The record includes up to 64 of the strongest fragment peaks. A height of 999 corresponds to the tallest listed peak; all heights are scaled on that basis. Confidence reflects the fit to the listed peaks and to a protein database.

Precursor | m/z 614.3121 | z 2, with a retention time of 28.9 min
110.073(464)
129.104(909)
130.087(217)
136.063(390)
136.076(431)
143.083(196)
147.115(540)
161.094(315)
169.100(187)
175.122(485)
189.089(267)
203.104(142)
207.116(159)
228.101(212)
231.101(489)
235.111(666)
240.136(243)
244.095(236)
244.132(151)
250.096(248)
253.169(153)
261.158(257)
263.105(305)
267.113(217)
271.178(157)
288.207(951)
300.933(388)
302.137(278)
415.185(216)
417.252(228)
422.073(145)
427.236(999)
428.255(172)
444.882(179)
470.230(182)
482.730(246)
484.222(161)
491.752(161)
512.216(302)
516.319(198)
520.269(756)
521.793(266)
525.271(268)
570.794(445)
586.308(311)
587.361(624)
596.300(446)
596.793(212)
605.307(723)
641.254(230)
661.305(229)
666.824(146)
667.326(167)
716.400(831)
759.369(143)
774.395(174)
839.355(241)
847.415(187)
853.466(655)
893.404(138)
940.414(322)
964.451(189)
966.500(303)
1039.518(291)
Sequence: STGEHEAVELR - 0.99
Formula: C50H82N16O20 | Calculated monoisotopic mass: 1226.5891 Da | Mass error: +16.7 ppm | Intensity explained: 47% | Observed mass: 1226.610 Da | Residues the ladder does not order: none
Peaks accounted for: [(110.073, "Imm-H"), (161.094, "a2"), (175.122, "y1"), (189.089, "b2"), (228.101, "b3-18"), (267.113, "int. EH"), (271.178, "y2-17"), (288.207, "y2"), (417.252, "y3"), (427.236, "y7(2+)"), (484.222, "a5"), (491.752, "y8(2+)"), (512.216, "b5"), (516.319, "y4"), (520.269, "y9(2+)"), (570.794, "y10(2+)"), (587.361, "y5"), (605.307, "parent-18(2+)"), (641.254, "b6"), (716.400, "y6"), (853.466, "y7"), (940.414, "b9"), (1039.518, "y9")]

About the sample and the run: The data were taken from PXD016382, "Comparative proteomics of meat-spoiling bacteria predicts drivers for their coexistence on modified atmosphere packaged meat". Recorded for this sample: material: bacterial cells; medium: meat simulation medium; time: exponential growth phase. Digestion: trypsin. For these measurements the instrument was Q Exactive HF-X and fragmentation was done by HCD.